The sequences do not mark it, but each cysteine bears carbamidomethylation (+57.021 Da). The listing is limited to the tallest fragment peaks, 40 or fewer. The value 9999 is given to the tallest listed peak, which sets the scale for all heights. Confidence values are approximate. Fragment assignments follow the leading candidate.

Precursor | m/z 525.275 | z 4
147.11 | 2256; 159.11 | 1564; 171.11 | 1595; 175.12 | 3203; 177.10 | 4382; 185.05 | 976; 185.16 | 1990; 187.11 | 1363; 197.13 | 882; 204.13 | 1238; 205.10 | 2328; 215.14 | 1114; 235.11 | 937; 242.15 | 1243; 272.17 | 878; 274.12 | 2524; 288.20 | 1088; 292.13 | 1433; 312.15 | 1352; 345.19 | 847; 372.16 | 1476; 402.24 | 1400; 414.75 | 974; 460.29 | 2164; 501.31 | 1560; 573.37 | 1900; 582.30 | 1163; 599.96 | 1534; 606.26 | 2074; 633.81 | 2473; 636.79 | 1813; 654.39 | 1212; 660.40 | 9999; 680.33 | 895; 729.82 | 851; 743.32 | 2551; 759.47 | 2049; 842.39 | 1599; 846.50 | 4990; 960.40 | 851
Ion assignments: y1 at 175.12 | y5 at 606.26 | y6 at 743.32 | y6++ at 372.16 | y7 at 842.39 | y11++ at 633.81 | b2 at 171.11
Leading candidate: GLLQEYKPDVIVHCAAER (0.90)
Modified residues: only the fixed ones
Chemical formula: C92H148N26O28S
Calculated mass: 2097.0677 Da
Matched intensity: 20%
Bonds covered: 6 of 17
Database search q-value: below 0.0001
Protein match: Methionine adenosyltransferase 2 subunit beta (MAT2B, A0A671TSU7)
Protein positions: 80-97
Protein's organism: Sparus aurata
Observed mass: 2097.071 Da
Stretches of unproven order: G1-L2, L3-K7, P8-I11, C14-E17
Probable second peptide in the scan: GFSVSLATLR/2 at m/z 525.80, with b2 at 205.10 | y2 at 288.20 | b3 at 292.13 | y4 at 460.29 | y5 at 573.37 | y6 at 660.40 | y7 at 759.47 | y8 at 846.50

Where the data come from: Taxon: Sparus aurata. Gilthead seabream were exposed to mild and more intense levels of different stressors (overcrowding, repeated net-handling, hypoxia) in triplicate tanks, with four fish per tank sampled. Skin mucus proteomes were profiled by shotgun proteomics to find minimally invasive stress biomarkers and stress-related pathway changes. The protease used was trypsin. Note that the instrument was Q Exactive.